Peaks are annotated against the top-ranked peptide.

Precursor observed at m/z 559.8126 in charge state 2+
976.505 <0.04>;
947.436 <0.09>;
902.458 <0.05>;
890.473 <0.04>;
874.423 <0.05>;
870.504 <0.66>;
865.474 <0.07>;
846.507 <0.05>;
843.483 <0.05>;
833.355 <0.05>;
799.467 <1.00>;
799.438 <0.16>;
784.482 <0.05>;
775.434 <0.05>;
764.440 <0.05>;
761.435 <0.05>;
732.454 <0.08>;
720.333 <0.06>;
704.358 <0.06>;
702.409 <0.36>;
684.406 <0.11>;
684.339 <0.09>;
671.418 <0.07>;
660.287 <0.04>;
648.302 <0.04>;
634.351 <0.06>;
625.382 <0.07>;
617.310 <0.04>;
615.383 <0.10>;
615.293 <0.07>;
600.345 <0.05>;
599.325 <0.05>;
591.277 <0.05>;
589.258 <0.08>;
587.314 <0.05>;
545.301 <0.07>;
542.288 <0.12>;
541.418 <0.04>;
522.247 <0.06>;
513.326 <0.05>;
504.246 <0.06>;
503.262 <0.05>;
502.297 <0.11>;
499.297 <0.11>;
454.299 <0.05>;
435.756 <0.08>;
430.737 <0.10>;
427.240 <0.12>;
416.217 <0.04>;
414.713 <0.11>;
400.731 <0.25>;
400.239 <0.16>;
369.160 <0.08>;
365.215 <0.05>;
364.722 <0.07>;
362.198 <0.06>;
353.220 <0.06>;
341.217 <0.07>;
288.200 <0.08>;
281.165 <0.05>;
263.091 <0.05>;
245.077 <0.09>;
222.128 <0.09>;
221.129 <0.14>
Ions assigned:
y4: 502.297
y5 +L: 615.383
y6 +S: 702.409
y7 +P: 799.467
y7++: 400.239
y8 +A: 870.504
y8++: 435.756
b5: 504.246
y6-H2O: 684.406
y8-NH3++: 427.240
b6-H2O: 599.325
a2: 221.129
Potential peptides:
#1 TFAPSLVIDR - 0.99
Mods: none
Theoretical neutral mass: 1117.6132 Da
Explained intensity: 45%
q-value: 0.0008
From protein: Ferrichrome-iron receptor (CCNA_01856, A0A0H3C999)
Residues: 300-309
Measured neutral mass: 1117.611 Da
Specificity: one end was not made by the enzyme

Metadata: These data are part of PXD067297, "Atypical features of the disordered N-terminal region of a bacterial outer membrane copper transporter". Sample: Caulobacter vibrioides NA1000. Sample details: strain: NA1000; medium: PYE. Cleavage enzyme: trypsin. Spectra from timsTOF Pro.